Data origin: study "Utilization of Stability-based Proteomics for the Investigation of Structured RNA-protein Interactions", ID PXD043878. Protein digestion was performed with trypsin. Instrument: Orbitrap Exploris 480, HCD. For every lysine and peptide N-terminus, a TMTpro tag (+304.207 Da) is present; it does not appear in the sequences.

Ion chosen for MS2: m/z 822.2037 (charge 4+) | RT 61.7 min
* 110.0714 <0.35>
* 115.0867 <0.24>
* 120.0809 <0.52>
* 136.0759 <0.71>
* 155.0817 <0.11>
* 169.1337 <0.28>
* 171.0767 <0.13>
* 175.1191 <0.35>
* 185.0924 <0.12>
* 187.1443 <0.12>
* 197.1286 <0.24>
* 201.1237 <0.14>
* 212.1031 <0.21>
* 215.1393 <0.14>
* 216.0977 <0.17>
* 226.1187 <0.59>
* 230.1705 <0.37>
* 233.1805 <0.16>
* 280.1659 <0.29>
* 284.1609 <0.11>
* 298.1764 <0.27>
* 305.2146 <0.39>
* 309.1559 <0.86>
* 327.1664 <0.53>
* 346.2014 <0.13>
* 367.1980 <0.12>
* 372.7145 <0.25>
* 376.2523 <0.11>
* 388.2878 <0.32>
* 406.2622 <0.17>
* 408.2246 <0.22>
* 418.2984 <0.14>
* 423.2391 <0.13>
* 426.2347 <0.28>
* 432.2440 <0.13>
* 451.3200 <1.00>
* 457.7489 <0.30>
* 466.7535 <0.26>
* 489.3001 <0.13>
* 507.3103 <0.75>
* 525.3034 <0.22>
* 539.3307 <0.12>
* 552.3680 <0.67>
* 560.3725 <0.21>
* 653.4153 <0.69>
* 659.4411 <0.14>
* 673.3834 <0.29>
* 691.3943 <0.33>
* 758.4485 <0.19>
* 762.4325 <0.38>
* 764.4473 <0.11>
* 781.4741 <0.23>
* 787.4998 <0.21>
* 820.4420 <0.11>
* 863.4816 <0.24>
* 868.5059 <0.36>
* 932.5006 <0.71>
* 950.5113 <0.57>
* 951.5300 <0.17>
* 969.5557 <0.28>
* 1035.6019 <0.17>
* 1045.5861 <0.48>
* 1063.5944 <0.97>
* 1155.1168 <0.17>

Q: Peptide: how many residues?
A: 26 residues in total.

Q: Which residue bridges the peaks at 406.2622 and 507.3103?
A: Between the peaks lies a gap of 101.0481, matching threonine (T), for which the residue mass is 101.0477.

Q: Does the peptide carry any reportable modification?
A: No, there is none to report.

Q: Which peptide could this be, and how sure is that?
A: TTPSATSLPQTVVMTSPVTLTSQTTK
Probability correct: 99%
Alternative assignments: none found

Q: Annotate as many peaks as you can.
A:
y1 451.3200
b8 1063.5944
internal PQT-18 309.1559
b2 507.3103
b7-18 932.5006
y3 653.4153
y2 552.3680
internal PQ 226.1187
b7 950.5113
internal PQT 327.1664
b8-18 1045.5861
tag ion 305.2146
b5 762.4325
y5 868.5059
b4 691.3943
b4-18 673.3834
internal SLP-18 280.1659
y6 969.5557
internal PV-28 169.1337
internal SLPQ 426.2347
internal SLP 298.1764
internal PV 197.1286
b6 863.4816
y4 781.4741
internal PQTVV 525.3034
a8 1035.6019
b1 406.2622
internal SQ 216.0977
internal SL 201.1237
internal TL 215.1393
b2-18 489.3001
internal PS 185.0924
internal TL-28 187.1443
internal SPV 284.1609
y4-17 764.4473

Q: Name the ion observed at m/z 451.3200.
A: The ion y1 accounts for m/z 451.3200: the last residue (K), charge 1+.

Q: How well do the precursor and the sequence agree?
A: The mass error is -5.4 ppm, as the calculated m/z is 822.2081.

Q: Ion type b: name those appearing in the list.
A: b1, b2, b4, b5, b6, b7 and b8.

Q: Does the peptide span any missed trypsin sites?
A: None.